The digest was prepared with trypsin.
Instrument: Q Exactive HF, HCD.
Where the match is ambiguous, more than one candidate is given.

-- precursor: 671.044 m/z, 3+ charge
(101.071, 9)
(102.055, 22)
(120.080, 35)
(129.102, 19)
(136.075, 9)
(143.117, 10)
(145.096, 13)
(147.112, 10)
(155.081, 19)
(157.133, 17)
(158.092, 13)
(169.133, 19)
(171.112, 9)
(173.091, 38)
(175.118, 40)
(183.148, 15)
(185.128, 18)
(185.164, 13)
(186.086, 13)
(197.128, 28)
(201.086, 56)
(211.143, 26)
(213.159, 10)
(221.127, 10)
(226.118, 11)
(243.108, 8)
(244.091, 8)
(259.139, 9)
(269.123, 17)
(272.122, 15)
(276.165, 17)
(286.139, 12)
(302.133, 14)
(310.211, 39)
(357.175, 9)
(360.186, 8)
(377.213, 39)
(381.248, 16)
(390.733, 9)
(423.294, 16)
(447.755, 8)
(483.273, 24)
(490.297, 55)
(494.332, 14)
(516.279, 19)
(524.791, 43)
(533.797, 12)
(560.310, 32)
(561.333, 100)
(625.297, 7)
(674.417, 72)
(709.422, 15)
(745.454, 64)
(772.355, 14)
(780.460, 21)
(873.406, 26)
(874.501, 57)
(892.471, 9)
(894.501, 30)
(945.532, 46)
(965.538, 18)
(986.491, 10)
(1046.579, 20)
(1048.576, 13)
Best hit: IPVIAGTGANATAEAIALTTR
ID confidence: near certain, 98%
Also possible: none found
Chemical formula: C87H151N25O29
Explained intensity: 74%
Bonds covered: 17 of 20
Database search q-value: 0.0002
Marked peaks: {"immonium E": 102.055, "internal AT-CO": 145.096, "internal AT-H2O": 155.081, "internal IA-CO": 157.133, "y(1)-NH3": 158.092, "internal PV-CO": 169.133, "internal AT": 173.091, "y(1)": 175.118, "a(2)": 183.148, "internal IA": 185.128, "internal VI-CO": 185.164, "internal AN": 186.086, "internal PV": 197.128, "internal AE": 201.086, "b(2)": 211.143, "internal VI": 213.159, "internal GAN": 243.108, "y(2)-NH3": 259.139, "internal AEA": 272.122, "y(2)": 276.165, "internal TAE": 302.133, "b(3)": 310.211, "y(3)-NH3": 360.186, "y(3)": 377.213, "internal PVIA": 381.248, "b(4)": 423.294, "y(4)": 490.297, "b(5)": 494.332, "y(5)": 561.333, "y(6)": 674.417, "b(8)": 709.422, "y(7)": 745.454, "b(9)": 780.460, "y(8)": 874.501, "y(19)-NH3^2": 892.471, "b(10)": 894.501, "y(9)": 945.532, "b(11)": 965.538, "y(10)": 1046.579, "b(12)-H2O": 1048.576}